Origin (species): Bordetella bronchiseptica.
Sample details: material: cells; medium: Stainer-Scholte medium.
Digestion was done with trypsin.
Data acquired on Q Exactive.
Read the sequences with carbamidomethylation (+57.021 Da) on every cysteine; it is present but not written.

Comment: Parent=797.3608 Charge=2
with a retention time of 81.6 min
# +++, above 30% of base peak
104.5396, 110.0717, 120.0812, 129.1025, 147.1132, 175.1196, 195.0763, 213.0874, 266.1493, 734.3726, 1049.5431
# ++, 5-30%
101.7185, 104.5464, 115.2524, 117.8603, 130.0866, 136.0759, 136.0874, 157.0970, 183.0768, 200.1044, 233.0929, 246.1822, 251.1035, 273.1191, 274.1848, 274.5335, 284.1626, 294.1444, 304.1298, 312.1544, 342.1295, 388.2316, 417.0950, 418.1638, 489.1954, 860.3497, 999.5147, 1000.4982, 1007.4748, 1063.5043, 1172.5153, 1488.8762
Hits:
- YSAQHSADPDEFVK	90%
Mods: none
Mass error: -2.3 ppm
Share of listed intensity explained: 40%
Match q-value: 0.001
Protein match: Spermidine/putrescine import ATP-binding protein PotA (potA, A0ABR4RII3)
Position in protein: 6-19
Taxon: Bordetella bronchiseptica
Neutral mass: 1592.707 Da
Residues the ladder does not order: Y1-S2, A3-H5, S6-D8, P9-F12
Fragment matches:
120.0812 Imm-F
129.1025 y1-H2O
110.0717 Imm-H
147.1132 y1
734.3726 y6
860.3497 b8
294.1444 a3
136.0759 Imm-Y
1007.4748 y9
246.1822 y2
130.0866 y1-NH3
304.1298 b3-H2O
342.1295 PDE internal
251.1035 b2
233.0929 b2-H2O